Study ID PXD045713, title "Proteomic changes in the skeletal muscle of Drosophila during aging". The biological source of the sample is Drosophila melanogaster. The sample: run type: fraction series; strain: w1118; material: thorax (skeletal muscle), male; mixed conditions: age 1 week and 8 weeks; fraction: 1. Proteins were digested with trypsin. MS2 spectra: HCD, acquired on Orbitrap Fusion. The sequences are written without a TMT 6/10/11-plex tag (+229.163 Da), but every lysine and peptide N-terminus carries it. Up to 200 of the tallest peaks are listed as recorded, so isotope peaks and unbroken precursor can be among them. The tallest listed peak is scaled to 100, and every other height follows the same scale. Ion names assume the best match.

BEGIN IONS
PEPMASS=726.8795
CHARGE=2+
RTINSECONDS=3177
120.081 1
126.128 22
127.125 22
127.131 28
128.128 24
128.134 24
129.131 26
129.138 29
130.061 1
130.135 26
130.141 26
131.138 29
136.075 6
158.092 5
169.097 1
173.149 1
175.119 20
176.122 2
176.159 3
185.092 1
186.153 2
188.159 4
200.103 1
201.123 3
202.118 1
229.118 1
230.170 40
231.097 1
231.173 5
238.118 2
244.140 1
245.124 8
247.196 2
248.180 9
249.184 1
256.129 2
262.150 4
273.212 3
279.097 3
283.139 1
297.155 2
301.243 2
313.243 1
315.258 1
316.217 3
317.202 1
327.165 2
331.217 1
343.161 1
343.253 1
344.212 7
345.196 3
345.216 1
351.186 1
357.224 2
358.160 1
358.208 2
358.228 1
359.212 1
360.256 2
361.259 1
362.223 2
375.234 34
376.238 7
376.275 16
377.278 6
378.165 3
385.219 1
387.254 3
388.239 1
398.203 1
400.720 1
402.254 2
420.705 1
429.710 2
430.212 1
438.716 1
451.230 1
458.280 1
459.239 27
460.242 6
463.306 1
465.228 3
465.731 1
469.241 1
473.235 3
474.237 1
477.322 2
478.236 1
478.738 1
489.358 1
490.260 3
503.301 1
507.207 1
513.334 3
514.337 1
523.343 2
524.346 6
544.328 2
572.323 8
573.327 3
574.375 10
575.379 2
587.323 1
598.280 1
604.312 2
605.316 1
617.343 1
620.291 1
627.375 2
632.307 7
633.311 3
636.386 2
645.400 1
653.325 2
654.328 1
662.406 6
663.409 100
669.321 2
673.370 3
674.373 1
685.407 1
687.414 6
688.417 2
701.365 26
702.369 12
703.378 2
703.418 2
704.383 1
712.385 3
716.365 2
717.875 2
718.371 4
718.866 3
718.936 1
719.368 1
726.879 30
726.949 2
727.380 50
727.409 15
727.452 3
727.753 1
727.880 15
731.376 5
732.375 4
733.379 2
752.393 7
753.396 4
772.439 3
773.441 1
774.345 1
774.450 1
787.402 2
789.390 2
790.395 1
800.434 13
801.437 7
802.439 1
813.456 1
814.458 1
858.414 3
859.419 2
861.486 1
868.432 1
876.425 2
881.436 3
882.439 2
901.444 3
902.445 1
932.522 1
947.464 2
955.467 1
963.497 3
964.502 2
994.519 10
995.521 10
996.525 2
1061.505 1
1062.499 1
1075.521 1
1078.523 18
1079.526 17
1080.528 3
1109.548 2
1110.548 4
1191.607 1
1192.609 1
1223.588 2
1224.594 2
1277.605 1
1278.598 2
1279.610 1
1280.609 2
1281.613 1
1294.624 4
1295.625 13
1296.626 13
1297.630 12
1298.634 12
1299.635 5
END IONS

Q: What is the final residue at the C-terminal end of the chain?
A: R, that is, arginine.

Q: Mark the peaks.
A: p 2+ isotope (727.380), intact tag (230.170), y3 (375.234), p 2+ (726.879), reporter ion (131.138), reporter ion (129.138), reporter ion (127.131), b2 (459.239), reporter ion (130.135), reporter ion (130.141), reporter ion (129.131), b4 (701.365), reporter ion (128.134), reporter ion (128.128), reporter ion (126.128), reporter ion (127.125), y1 (175.119), b7 (1078.523), b7 isotope (1079.526), b5 (800.434), b4 isotope (702.369), y8 (994.519), y8 isotope (995.521), b3 (572.323), y2-NH3 (245.124), b5 isotope (801.437), y6 (752.393), y3 isotope (376.238), b1 (344.212), b2 isotope (460.242), immonium Y (136.075), intact tag isotope (231.173), y1-NH3 (158.092), y2 (262.150), y6 isotope (753.396), p-NH3 2+ (718.371), y7 (881.436), p-NH3 2+ isotope (718.866), b6 (963.497), a1 (316.217), b7 2nd isotope (1080.528), a4 (673.370), a5 (772.439), internal VYD (378.165), b3 isotope (573.327), y4-NH3 (473.235), y4 (490.260), y3-H2O (357.224), b6 isotope (964.502), y9 (1109.548), y8 2nd isotope (996.525), y7 isotope (882.439), b4 2nd isotope (703.378), y5 (653.325), y3-NH3 (358.208), y5 2+ (327.165), p-H2O 2+ (717.875), y1 isotope (176.122), a3 (544.328), y4-NH3 isotope (474.237), b5 2nd isotope (802.439), a5 isotope (773.441), b4 3rd isotope (704.383), y3-H2O isotope (358.228), internal EVYD (507.207), a5 2nd isotope (774.450), b8 (1191.607), b7-NH3 (1061.505), y5 isotope (654.328), internal DIE (358.160), y2-H2O (244.140), y3-NH3 isotope (359.212), p-NH3 2+ 2nd isotope (719.368), b8 isotope (1192.609), b7-NH3 isotope (1062.499), a4 isotope (674.373), b1 isotope (345.216)

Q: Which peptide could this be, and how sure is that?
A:
1) NDIEVYDISR - near certain